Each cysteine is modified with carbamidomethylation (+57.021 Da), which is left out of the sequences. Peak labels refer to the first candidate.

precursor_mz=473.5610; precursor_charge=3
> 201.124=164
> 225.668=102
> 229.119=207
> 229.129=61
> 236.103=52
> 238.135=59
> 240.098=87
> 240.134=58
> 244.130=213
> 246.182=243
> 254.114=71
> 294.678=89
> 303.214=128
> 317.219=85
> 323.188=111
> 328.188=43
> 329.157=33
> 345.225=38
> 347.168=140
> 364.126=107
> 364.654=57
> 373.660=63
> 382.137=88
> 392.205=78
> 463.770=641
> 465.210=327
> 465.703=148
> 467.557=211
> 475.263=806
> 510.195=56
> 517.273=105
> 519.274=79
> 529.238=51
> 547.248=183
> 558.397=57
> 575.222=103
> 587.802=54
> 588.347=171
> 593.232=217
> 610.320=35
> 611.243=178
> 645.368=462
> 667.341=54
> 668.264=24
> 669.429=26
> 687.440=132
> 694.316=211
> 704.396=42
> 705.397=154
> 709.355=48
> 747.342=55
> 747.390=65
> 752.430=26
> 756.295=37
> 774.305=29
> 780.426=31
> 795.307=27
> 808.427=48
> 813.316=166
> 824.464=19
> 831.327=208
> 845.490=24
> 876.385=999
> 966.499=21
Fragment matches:
| m/z | ion |
|---|---|
| 229.129 | y4-H2O++ |
| 238.135 | y4++ |
| 294.678 | y5++ |
| 303.214 | y2 |
| 323.188 | y6++ |
| 329.157 | int GDR |
| 364.126 | b3-H2O |
| 382.137 | b3 |
| 392.205 | y11+++ |
| 467.557 | precursor-H2O+++ |
| 475.263 | y4 |
| 510.195 | b5 |
| 519.274 | y10++ |
| 587.802 | y11++ |
| 588.347 | y5 |
| 593.232 | b6-H2O |
| 611.243 | b6 |
| 645.368 | y6 |
| 756.295 | b7-H2O |
| 774.305 | b7 |
| 808.427 | y7 |
| 813.316 | b8-H2O |
| 831.327 | b8 |
| 966.499 | y9 |
Best candidate: EDHAGTYGLGDRK 0.99
Modifications: none; Molecular formula: C59H91N19O22; Calculated mass: 1417.6586 Da; Precursor error: +1.8 ppm; Bond coverage: 9 of 12; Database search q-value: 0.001; Termini: one end was not made by the enzyme; Order taken from the database: E1-D2, G10-D11, R12-K13

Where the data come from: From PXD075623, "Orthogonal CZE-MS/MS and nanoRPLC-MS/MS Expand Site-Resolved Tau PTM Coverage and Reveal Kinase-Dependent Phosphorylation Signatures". Material from Homo sapiens was analysed. Recorded for this sample: material: recombinant tau protein; treatment: GSK3β in vitro phosphorylation; tau isoform: 0N3R. Digestion of the proteins employed trypsin. Spectra were acquired by HCD fragmentation; the instrument was Orbitrap Exploris 480.